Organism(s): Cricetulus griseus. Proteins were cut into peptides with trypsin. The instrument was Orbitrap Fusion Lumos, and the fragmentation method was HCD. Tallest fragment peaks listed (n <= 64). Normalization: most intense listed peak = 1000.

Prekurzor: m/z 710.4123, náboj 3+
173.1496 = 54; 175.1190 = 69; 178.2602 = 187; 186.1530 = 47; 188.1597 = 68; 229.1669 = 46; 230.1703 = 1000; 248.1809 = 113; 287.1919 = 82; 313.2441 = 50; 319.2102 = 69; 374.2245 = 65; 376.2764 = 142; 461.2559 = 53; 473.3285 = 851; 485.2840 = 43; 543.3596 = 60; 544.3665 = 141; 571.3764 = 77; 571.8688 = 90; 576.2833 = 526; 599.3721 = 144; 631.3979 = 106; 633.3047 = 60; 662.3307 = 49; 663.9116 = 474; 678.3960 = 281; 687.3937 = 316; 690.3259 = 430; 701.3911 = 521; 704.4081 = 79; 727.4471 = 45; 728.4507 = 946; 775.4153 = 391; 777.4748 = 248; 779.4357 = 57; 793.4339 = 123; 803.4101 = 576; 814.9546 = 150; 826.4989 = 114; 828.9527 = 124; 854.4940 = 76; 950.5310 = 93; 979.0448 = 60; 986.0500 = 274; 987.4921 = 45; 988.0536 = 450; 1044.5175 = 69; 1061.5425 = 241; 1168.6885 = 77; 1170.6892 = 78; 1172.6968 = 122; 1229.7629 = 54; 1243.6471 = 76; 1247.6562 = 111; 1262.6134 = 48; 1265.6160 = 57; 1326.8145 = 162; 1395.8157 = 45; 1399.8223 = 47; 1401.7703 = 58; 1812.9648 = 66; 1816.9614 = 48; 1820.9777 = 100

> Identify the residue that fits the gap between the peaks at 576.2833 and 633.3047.
Delta = 57.0214; match: glycine (G) (residue mass 57.0215).

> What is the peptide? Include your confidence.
{"[TMT6plex]-GSSDGGLPSGK[TMT6plex]PSAPK[TMT6plex]": "99%"}

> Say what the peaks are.
y1 +K[TMT6plex] 376.2764; y2 +P 473.3285; y3 +A 544.3665; y4 +S 631.3979; y5 +P 728.4507; y6++ +K[TMT6plex] 543.3596; y7++ +G 571.8688; y8 +S 1229.7629; y9 +P 1326.8145; y9++ 663.9116; y12++ +GGL 777.4748; b1 +[TMT6plex]-G 287.1919; b2 +S 374.2245; b3 +S 461.2559; b4 +D 576.2833; b5 +G 633.3047; b6 +G 690.3259; b7 +L 803.4101; b9 +PS 987.4921; b10 +G 1044.5175; b11 +K[TMT6plex] 1401.7703; b11++ 701.3911; b13++ +PS 793.4339; b14++ +A 828.9527; a6 662.3307; a7 775.4153; precursor-H2O+++ 704.4081; internal-PSGK[TMT6plex] 599.3721; intact tag 230.1703

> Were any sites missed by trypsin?
There are none.

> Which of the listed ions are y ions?
y1, y2, y3, y4, y5, y6, y7, y8, y9 and y12.

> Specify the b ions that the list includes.
b1, b2, b3, b4, b5, b6, b7, b9, b10, b11, b13 and b14.